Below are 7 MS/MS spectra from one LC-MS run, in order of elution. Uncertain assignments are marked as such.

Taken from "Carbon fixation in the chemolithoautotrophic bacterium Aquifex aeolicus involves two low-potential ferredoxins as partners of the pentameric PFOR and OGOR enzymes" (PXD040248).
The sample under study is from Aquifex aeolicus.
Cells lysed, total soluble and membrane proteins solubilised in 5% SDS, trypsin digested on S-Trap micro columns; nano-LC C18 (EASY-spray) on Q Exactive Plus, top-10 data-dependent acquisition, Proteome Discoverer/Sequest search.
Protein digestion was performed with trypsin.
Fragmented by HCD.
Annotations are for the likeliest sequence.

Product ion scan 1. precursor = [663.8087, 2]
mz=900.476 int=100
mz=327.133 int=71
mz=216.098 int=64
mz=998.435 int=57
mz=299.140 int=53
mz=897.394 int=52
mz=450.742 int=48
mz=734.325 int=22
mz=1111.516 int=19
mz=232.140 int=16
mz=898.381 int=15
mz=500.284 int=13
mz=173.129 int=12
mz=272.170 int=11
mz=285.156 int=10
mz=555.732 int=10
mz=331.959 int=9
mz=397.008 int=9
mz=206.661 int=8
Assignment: no reliable match

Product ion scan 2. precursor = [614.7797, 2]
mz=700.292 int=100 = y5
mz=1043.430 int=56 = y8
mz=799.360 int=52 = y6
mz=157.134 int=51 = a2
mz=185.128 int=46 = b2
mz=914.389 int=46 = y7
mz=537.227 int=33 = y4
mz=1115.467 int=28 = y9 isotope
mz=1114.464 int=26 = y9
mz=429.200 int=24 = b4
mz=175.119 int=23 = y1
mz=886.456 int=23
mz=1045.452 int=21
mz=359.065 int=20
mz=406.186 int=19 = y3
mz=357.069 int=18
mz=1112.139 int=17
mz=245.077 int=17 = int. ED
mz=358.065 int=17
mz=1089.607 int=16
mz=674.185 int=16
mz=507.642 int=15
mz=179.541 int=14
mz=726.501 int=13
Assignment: LAEDVYMC[Carbamidomethyl]AR picked at isotope +1
Certainty: 99%
Next best: -
Share of listed intensity explained: 73%; Protein match: 1,3 propanediol dehydrogenase (dhaT, O67218); Position in protein: 351-360; Order taken from the database: C8-A9

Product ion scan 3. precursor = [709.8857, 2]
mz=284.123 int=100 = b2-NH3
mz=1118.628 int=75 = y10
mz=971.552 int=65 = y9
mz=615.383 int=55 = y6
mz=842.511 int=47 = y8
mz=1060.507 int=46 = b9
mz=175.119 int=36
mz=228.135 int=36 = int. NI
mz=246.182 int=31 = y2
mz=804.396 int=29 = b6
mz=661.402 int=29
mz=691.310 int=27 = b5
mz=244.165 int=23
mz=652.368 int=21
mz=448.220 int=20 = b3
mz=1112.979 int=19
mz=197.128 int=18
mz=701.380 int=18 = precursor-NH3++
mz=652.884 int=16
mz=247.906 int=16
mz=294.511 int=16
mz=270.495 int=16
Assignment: [Carbamidomethyl]-DKFENIGAQLVK
Certainty: 40%
Next best: D[Carbamidomethyl]KFENIGAQLVK (prob. 20%); DK[Carbamidomethyl]FENIGAQLVK (prob. 15%)
Same sequence; the site is what is uncertain.

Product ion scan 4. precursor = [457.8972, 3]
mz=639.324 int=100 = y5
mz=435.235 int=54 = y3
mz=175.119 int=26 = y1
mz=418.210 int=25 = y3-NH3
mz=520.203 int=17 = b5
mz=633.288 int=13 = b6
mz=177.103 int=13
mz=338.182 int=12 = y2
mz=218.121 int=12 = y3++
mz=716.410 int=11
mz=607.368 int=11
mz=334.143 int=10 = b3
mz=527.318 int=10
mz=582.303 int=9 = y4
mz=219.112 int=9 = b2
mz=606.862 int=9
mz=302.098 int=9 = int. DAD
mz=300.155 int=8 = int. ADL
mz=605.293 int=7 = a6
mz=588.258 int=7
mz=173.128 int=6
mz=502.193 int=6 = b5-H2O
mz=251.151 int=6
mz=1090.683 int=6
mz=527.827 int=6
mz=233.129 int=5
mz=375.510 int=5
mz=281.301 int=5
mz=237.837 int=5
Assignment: FADADLVGFPYR picked at isotope +1
Certainty: 99%
Next best: -
Share of listed intensity explained: 75%; Protein match: Proline--tRNA ligase (proS, O66690); Position in protein: 516-527; Order taken from the database: F1-A2, A4-D5

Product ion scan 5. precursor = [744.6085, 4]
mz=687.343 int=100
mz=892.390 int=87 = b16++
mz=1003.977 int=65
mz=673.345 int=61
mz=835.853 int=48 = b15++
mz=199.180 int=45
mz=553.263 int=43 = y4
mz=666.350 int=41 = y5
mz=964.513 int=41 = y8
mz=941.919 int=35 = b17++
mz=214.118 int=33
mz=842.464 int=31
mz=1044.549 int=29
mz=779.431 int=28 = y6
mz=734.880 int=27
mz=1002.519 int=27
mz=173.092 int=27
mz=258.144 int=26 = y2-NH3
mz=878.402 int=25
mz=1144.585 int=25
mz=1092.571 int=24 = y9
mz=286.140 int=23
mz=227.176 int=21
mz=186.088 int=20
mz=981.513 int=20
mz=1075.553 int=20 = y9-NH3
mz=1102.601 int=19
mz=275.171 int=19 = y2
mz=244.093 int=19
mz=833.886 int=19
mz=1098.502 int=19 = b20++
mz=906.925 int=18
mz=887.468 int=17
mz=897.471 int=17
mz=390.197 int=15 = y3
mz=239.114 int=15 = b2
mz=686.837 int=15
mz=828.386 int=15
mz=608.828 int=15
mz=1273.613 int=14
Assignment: HTNWAGTDGDDRTGWLVQGQLLYDQK picked at isotope +1
Certainty: 90%
Next best: -
Share of listed intensity explained: 38%; Protein match: Porin (aq_1862, O67714); Position in protein: 284-309; Order taken from the database: H1-T2, N3-W15, G19-Q20, Q25-K26

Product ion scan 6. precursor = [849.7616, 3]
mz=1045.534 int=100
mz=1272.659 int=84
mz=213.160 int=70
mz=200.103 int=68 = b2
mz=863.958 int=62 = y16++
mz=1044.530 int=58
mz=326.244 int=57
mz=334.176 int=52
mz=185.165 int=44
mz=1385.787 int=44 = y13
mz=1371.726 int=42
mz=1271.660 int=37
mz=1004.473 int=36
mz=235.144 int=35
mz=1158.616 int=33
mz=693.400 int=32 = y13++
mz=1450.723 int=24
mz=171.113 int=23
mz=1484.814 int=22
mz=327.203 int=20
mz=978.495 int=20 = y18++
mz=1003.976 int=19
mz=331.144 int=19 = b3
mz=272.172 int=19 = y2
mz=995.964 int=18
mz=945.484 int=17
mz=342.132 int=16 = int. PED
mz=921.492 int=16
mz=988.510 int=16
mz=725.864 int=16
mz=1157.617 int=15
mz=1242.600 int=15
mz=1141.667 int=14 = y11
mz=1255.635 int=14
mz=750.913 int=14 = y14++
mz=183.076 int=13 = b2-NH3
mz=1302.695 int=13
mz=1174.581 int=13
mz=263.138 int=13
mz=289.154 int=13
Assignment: AQMFLDNPEDPFSGGVQLTVKPR picked at isotope +1
Certainty: 90%
Next best: -
Share of listed intensity explained: 26%; Protein match: Chromosome partition protein Smc (smc, O66878); Position in protein: 1026-1048; Order taken from the database: A1-Q2, F4-L5, D6-N7, P8-E9, P11-F12, S13-K21, P22-R23

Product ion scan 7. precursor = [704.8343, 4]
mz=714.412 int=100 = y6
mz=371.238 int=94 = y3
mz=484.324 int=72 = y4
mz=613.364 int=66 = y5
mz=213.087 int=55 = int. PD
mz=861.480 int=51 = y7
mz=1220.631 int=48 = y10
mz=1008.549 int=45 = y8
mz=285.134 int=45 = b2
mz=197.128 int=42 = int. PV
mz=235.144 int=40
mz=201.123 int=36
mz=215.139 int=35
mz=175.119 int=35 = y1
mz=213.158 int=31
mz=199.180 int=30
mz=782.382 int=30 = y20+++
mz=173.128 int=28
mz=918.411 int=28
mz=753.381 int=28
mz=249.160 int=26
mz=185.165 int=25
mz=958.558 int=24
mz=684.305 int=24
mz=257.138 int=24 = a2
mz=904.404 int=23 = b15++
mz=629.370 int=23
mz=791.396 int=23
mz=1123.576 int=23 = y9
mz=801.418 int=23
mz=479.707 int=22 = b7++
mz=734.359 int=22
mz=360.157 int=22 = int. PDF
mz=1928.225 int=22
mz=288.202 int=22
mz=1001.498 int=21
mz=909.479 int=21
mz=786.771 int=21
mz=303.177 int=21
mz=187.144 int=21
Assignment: HFWDKEN[Deamidated]GGFFQTPDFFTEIPVR picked at isotope +1
Certainty: 90%
Next best: -
Share of listed intensity explained: 57%; Protein match: Spermatogenesis-associated protein 20-like TRX domain-containing protein (aq_2146, O67902); Position in protein: 519-541; Order taken from the database: H1-F2, D4-N7, G8-T13, P21-V22